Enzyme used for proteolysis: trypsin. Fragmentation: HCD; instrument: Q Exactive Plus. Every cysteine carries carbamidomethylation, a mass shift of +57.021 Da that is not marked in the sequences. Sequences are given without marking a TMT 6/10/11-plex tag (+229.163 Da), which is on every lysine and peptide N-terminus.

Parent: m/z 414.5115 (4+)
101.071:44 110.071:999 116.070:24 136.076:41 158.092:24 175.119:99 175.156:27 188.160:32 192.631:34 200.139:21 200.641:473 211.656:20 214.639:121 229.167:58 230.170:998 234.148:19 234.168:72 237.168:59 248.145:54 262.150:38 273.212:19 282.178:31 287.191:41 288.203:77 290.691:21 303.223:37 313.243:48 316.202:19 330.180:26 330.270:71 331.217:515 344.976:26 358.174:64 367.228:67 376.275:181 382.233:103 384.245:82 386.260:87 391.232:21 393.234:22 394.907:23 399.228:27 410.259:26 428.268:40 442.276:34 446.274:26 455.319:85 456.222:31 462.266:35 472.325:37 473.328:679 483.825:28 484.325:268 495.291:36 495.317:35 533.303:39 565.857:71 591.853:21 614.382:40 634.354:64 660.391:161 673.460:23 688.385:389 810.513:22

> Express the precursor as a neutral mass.
M = (m/z − 1.00728) × 4 = 1654.017 Da.

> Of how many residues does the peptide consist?
The peptide is 8 residues long.

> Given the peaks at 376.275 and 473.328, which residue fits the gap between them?
Spacing 97.053 -> proline (P), residue mass 97.053.

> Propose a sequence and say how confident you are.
{"TPPYHKPK": "99%"}

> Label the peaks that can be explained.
{"imm H": 110.071, "cleaved tag": 230.170, "y2": 473.328, "b1": 331.217, "b4": 688.385, "y4++": 484.325, "y1": 376.275, "a4": 660.391, "y2-H2O": 455.319, "y5++": 565.857, "internal PPY": 358.174, "y2++": 237.168, "imm Y": 136.076, "b2": 428.268, "y6++": 614.382, "a1": 303.223, "y7+++": 442.276, "parent-NH3++++": 410.259, "b6+++": 394.907, "b6++": 591.853}

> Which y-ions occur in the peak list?
y1, y2, y4, y5, y6 and y7.

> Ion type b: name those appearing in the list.
b1, b2, b4 and b6.